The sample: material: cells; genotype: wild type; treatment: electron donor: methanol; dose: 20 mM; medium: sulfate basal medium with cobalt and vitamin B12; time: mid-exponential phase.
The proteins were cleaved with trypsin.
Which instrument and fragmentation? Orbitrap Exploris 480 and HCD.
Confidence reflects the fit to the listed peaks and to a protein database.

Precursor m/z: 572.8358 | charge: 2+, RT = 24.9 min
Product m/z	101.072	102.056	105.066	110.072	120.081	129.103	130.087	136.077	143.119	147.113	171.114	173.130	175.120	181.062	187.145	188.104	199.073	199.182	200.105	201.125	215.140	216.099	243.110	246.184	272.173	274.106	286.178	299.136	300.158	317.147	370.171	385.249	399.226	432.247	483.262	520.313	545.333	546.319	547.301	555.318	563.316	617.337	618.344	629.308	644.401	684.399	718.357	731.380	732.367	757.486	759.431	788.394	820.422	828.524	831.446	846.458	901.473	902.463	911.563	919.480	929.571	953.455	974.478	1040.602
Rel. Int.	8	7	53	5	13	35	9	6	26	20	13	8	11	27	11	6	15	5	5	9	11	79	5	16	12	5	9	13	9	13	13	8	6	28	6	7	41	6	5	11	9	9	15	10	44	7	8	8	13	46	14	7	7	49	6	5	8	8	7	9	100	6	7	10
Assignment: SQTALVLGEVK (prob. 0.99)
PTMs: none
Calculated mass: 1143.6499 Da
Cleavages seen: 8 of 10
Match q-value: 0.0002
From protein: Polysaccharide biosynthesis protein (C3Y92_18945, A0A4V0YRB3)
Peak assignments: immonium Q 101.072; immonium E 102.056; y1-H2O 129.103; y1-NH3 130.087; internal LG-CO 143.119; y1 147.113; internal LG 171.114; a2 188.104; b2-NH3 199.073; b2 216.099; y2 246.184; internal TAL 286.178; b3-H2O 299.136; internal LGE 300.158; b3 317.147; b4-H2O 370.171; internal TALV 385.249; internal VLGE 399.226; y4 432.247; b5-H2O 483.262; y10-H2O++ 520.313; y5 545.333; y6 644.401; y7 757.486; y8 828.524; y9-H2O 911.563; y9 929.571; y10-NH3 1040.602